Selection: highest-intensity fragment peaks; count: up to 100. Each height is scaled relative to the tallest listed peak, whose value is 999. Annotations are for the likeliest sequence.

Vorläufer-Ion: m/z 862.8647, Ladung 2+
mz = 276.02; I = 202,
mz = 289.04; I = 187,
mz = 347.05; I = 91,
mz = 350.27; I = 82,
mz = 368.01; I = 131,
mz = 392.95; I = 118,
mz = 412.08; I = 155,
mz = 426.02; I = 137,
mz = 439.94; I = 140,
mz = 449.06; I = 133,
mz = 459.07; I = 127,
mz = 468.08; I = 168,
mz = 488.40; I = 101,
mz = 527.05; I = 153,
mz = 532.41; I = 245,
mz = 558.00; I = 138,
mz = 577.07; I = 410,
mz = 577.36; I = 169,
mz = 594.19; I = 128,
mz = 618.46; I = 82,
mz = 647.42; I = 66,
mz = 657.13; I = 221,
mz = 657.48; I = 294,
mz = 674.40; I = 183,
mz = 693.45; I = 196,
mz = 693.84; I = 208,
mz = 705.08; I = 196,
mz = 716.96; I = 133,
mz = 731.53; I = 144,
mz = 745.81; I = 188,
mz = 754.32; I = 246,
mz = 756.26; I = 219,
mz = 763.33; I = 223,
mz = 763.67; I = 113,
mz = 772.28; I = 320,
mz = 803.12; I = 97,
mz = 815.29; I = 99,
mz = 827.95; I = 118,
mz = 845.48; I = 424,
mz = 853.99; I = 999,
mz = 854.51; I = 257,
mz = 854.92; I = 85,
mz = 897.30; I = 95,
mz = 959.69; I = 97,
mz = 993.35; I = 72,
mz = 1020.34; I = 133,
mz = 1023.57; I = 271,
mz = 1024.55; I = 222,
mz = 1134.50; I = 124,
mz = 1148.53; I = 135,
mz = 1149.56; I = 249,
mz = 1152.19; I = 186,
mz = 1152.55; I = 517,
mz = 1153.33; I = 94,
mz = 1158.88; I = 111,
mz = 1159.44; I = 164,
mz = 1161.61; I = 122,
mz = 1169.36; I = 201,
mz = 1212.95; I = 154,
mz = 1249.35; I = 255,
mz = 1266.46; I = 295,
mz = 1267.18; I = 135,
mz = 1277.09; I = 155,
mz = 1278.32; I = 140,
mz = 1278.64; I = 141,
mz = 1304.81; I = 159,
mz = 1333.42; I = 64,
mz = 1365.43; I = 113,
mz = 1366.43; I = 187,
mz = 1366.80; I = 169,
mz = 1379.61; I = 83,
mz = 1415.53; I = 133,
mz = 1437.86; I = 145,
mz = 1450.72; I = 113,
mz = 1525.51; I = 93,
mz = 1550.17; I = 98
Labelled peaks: [(276.02, "y(2)"), (347.05, "y(3)"), (577.07, "y(5)"), (705.08, "y(6)"), (1152.55, "y(10)"), (1266.46, "y(11)"), (1365.43, "y(12)"), (1525.51, "y(13)"), (763.33, "y(13)++"), (459.07, "b(4)"), (1020.34, "b(9)"), (1148.53, "b(10)"), (853.99, "precursor-H2O++")]
Hits:
1. AQC[Carbamidomethyl]VNEC[Carbamidomethyl]SAQETATR (almost certain, 99%)
Share of listed intensity explained: 26% | Bond coverage: 8 of 14 | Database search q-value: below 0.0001 | From protein: SPX domain-containing protein (AB1Y20_016632, A0AB34IE37) | Location: 286-300 | Organism: Prymnesium parvum | Neutral mass: 1723.715 Da

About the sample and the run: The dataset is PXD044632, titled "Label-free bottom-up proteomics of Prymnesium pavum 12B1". Derived from Prymnesium parvum. Conditions of this sample: strain: 12B1; material: lyophilized cell pellet; extract: tryptic peptides (urea/SDS lysate). The protein sample was treated with trypsin for digestion. How were the spectra acquired? On Orbitrap Fusion, using CID. Fragment masses are of low resolution, good to about 0.5 m/z.